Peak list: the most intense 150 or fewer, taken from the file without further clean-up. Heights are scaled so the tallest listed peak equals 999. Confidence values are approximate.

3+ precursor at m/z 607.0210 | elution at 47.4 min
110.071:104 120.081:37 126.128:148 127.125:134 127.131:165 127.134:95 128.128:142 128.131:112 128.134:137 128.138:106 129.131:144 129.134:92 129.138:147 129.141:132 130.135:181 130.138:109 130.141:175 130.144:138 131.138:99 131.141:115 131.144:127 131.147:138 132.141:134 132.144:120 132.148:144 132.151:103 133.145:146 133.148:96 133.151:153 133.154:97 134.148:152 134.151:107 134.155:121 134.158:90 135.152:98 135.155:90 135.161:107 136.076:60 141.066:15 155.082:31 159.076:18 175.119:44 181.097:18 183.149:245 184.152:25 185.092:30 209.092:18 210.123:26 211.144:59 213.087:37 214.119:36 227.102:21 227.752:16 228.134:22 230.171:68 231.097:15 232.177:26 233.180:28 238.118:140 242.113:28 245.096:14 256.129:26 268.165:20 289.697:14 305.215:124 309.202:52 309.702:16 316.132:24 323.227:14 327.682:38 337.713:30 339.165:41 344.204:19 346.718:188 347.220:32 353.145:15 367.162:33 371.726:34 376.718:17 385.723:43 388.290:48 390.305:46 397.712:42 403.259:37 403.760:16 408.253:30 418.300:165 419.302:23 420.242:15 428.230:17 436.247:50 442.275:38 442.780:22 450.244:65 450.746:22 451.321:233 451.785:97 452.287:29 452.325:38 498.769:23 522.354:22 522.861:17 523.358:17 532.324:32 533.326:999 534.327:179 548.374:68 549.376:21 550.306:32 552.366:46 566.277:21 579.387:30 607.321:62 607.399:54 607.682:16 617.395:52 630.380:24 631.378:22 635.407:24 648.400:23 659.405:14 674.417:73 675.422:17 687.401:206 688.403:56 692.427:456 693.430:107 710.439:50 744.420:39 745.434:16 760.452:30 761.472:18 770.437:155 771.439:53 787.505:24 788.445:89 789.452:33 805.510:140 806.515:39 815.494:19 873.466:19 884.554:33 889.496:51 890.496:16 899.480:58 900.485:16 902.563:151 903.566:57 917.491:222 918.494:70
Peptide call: [TMTpro]-LDPGTEPLGT[Dehydrated]TK[TMTpro] - high
Molecular formula: C69[13C]14H137N15[15N]4O25; Calculated mass: 1818.0384 Da; Matched intensity: 85%; Bond coverage: 11 of 11; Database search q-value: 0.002; From protein: Testis-expressed protein 264 (TEX264, Q9Y6I9); Neutral mass: 1818.041 Da; Order taken from the database: none
Assigned peaks: reporter 126.128, reporter 127.125, reporter 127.131, reporter 127.134, reporter 128.128, reporter 128.131, reporter 128.134, reporter 128.138, reporter 129.131, reporter 129.134, reporter 129.138, reporter 129.141, reporter 130.135, reporter 130.138, reporter 130.141, reporter 130.144, reporter 131.138, reporter 131.141, reporter 131.144, reporter 131.147, reporter 132.141, reporter 132.144, reporter 132.148, reporter 132.151, reporter 133.145, reporter 133.148, reporter 133.151, reporter 133.154, reporter 134.148, reporter 134.151, reporter 134.155, reporter 134.158, reporter 135.152, reporter 135.155, reporter 135.161, int GT[Dehydrated] 141.066, int PG 155.082, int GT 159.076, int PL-CO 183.149, int PL-CO isotope 184.152, int T[Dehydrated]T 185.092, int EP-H2O 209.092, int PL 211.144, int DP 213.087, int EP 227.102, int TE 231.097, int PGT-H2O 238.118, int GT[Dehydrated]T 242.113, int PGT 256.129, int PLG 268.165, whole tag 305.215, y3-H2O++ 309.202, y3-H2O++ isotope 309.702, y4-H2O++ 337.713, y4++ 346.718, y4++ isotope 347.220, a1 390.305, y5++ 403.259, y5++ isotope 403.760, b1 418.300, b1 isotope 419.302, y1 451.321, y6++ 451.785, y6++ isotope 452.287, y1 isotope 452.325, b2 533.326, b2 isotope 534.327, y2 552.366, y3-H2O 617.395, b3 630.380, y3 635.407, a4 659.405, y4-H2O 674.417, y4-H2O isotope 675.422, b4 687.401, b4 isotope 688.403, y4 692.427, y4 isotope 693.430, a5 760.452, b5-H2O 770.437, b5-H2O isotope 771.439, y5-H2O 787.505, b5 788.445, b5 isotope 789.452, y5 805.510, y5 isotope 806.515, y6-H2O 884.554, a6 889.496, a6 isotope 890.496, b6-H2O 899.480, b6-H2O isotope 900.485, y6 902.563, y6 isotope 903.566, b6 917.491, b6 isotope 918.494

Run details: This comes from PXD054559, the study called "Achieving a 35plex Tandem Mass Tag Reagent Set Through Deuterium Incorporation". The specimen is from Homo sapiens. Sample details: material: cells. The sample was digested using trypsin. Fragmentation = HCD.